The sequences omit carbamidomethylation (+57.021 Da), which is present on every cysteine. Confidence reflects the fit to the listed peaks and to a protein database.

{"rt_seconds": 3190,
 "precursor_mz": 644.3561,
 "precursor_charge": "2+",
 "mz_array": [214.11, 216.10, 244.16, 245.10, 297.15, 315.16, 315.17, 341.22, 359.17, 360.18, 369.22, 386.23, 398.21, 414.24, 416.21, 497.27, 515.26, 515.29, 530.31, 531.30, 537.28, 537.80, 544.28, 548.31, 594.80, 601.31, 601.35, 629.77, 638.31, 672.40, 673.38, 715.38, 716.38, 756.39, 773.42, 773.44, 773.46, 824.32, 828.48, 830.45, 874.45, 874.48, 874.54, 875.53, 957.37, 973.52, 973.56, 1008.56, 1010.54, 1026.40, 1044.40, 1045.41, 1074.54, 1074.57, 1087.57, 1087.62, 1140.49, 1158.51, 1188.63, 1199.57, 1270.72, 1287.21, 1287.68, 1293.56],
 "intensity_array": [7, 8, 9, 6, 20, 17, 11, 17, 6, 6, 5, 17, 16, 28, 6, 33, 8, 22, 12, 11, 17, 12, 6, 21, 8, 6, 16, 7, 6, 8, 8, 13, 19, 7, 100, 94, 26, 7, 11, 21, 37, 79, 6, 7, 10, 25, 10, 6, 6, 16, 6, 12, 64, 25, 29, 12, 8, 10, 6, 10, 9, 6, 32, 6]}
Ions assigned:
y4 548.31
y6 773.44
y7 874.48
y8 973.56
y9 1087.57
y10 1188.63
b3 315.16
b4 414.24
b5 515.29
y4-H2O 530.31
y4-NH3 531.30
b3-H2O 297.15
b5-H2O 497.27
internal TNVT 416.21
Ranked matches:
  VTNVTPQPYLR - near certain, 99%
Modified residues: none
Formula: C58H94N16O17
Explained intensity: 35%
Bonds covered: 6 of 10
Neutral mass: 1286.698 Da
Order taken from the database: P6-Q7, P8-R11

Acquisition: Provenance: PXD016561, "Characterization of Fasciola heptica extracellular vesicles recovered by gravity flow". Sampled organism(s): Fasciola hepatica. Enzyme used for proteolysis: trypsin.